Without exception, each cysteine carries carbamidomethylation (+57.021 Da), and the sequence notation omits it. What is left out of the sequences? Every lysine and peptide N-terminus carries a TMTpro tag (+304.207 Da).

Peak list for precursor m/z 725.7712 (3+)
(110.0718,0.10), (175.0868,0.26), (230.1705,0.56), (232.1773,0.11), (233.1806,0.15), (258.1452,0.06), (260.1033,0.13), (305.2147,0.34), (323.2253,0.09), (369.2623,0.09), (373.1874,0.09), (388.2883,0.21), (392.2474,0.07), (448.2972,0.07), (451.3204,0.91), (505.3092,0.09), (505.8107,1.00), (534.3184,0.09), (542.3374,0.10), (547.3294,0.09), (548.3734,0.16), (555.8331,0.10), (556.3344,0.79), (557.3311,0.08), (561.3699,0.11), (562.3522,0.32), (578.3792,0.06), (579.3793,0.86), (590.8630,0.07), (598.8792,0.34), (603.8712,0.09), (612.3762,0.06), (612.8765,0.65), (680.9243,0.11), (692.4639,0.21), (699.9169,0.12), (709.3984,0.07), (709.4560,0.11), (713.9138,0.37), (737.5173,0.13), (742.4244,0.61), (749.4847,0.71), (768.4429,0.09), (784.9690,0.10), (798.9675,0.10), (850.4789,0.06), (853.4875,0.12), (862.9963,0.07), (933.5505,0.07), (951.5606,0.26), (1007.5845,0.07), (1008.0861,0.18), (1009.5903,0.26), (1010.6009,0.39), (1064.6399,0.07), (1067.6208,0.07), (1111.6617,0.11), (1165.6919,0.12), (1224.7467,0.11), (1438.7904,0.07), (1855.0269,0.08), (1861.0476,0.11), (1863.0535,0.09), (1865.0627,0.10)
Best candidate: KSADTLW(+15.99)GIQK [good, 90%]
PTMs: oxidation on W7
Chemical formula: C80[13C]21H166N18[15N]6O27
Calculated mass: 2174.2881 Da
Intensity explained: 63%
Backbone bonds with an ion: 9 of 10
Protein: L-lactate dehydrogenase A chain (LDHA, P00338)
Residues: 318-328
Organism: Homo sapiens
Measured neutral mass: 2174.292 Da
Explained peaks:
(110.0718,0.10) "unassigned", (175.0868,0.26) "unassigned", (230.1705,0.56) "unassigned", (232.1773,0.11) "unassigned", (233.1806,0.15) "unassigned", (258.1452,0.06) "unassigned", (260.1033,0.13) "internal-W(+15.99)G", (305.2147,0.34) "intact tag", (323.2253,0.09) "unassigned", (369.2623,0.09) "b1++", (373.1874,0.09) "internal-LW(+15.99)G", (388.2883,0.21) "unassigned", (392.2474,0.07) "unassigned", (448.2972,0.07) "b3++", (451.3204,0.91) "y1", (505.3092,0.09) "unassigned", (505.8107,1.00) "b4++", (534.3184,0.09) "unassigned", (542.3374,0.10) "unassigned", (547.3294,0.09) "b5-H2O++", (548.3734,0.16) "unassigned", (555.8331,0.10) "unassigned", (556.3344,0.79) "b5++", (557.3311,0.08) "unassigned", (561.3699,0.11) "y2-H2O", (562.3522,0.32) "y2-NH3", (578.3792,0.06) "unassigned", (579.3793,0.86) "y2", (590.8630,0.07) "unassigned", (598.8792,0.34) "unassigned", (603.8712,0.09) "b6-H2O++", (612.3762,0.06) "unassigned", (612.8765,0.65) "b6++", (680.9243,0.11) "unassigned", (692.4639,0.21) "y3", (699.9169,0.12) "unassigned", (709.3984,0.07) "unassigned", (709.4560,0.11) "unassigned", (713.9138,0.37) "b7++", (737.5173,0.13) "b1", (742.4244,0.61) "b8++", (749.4847,0.71) "y4", (768.4429,0.09) "unassigned", (784.9690,0.10) "unassigned", (798.9675,0.10) "b9++", (850.4789,0.06) "unassigned", (853.4875,0.12) "unassigned", (862.9963,0.07) "b10++", (933.5505,0.07) "unassigned", (951.5606,0.26) "y5", (1007.5845,0.07) "unassigned", (1008.0861,0.18) "unassigned", (1009.5903,0.26) "unassigned", (1010.6009,0.39) "unassigned", (1064.6399,0.07) "y6", (1067.6208,0.07) "unassigned", (1111.6617,0.11) "b5", (1165.6919,0.12) "y7", (1224.7467,0.11) "b6", (1438.7904,0.07) "y10", (1855.0269,0.08) "unassigned", (1861.0476,0.11) "unassigned", (1863.0535,0.09) "unassigned", (1865.0627,0.10) "unassigned"

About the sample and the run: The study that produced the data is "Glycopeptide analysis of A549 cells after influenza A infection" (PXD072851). Experimental condition: organism: Homo sapiens; influenza A virus; strain: A549; material: cells; fraction: F13. Protease for the digest: trypsin. Fragment ions were generated by HCD.